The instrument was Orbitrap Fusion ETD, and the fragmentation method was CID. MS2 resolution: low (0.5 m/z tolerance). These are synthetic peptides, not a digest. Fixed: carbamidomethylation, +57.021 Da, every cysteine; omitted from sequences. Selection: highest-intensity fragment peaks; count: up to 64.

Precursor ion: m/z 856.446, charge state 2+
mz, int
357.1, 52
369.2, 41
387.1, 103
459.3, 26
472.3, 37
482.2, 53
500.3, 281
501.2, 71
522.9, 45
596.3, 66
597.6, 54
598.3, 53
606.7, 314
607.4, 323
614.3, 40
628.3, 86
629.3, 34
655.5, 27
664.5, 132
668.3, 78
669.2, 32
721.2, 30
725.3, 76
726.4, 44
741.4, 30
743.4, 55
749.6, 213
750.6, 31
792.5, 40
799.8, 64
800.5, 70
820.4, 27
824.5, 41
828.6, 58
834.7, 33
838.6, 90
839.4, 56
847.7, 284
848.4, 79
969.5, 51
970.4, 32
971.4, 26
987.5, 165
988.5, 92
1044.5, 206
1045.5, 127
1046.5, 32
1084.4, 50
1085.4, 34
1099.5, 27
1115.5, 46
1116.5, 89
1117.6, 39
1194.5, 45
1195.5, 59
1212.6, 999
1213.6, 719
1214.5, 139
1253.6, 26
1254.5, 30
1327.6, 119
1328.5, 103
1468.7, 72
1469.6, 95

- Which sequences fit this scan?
  ITGLDPAGPFFHNTPK (99%)

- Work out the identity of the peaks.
  y_11 1212.6; y_11 isotope 1213.6; y_11^2 606.7; prec-H2O^2 847.7; b_5 500.3; y_14^2 749.6; y_9 1044.5; y_8 987.5; y_12^2 664.5; y_9 isotope 1045.5; y_12 1327.6; y_12 isotope 1328.5; y_8 isotope 988.5; b_11 1116.5; b_7 668.3; b_14 1468.7; b_5 isotope 501.2; y_5 596.3; y_11-NH3 1195.5; y_6 743.4; b_5-H2O 482.2; a_4 357.1; y_10 1115.5; y_11-H2O 1194.5; y_9^2 522.9; b_11 isotope 1117.6; a_5 472.3; b_7 isotope 669.2; y_4 459.3; b_12 1253.6

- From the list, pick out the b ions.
  b5, b7, b11, b12 and b14.